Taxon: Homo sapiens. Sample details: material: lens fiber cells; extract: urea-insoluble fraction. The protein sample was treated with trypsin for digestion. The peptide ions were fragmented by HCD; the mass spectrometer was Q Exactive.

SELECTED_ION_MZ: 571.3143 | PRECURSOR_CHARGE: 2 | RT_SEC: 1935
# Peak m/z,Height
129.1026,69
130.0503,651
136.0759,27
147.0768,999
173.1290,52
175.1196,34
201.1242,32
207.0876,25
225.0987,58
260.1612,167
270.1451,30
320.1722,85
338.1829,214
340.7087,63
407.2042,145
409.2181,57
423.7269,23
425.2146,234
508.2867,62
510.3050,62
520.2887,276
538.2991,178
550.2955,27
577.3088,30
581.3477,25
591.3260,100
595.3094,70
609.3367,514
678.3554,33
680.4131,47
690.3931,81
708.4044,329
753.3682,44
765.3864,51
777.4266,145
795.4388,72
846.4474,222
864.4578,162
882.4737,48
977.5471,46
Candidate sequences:
  SLHSIAVSSIQ	99%
Molecular formula: C49H84N14O17 | Protein's organism: Homo sapiens | Termini: one end was not made by the enzyme | Stretches of unproven order: S1-L2
Identified fragments:
ion	m/z
y1-NH3	130.0503
y1	147.0768
a2	173.1290
b2	201.1242
HS-H2O internal	207.0876
HS internal	225.0987
y2	260.1612
b3-H2O	320.1722
b3	338.1829
b4-H2O	407.2042
HSIA internal	409.2181
b4	425.2146
a5	510.3050
b5-H2O	520.2887
b5	538.2991
b6-H2O	591.3260
b6	609.3367
a7	680.4131
b7-H2O	690.3931
b7	708.4044
b8-H2O	777.4266
b8	795.4388
b9-H2O	864.4578
b9	882.4737
b10-H2O	977.5471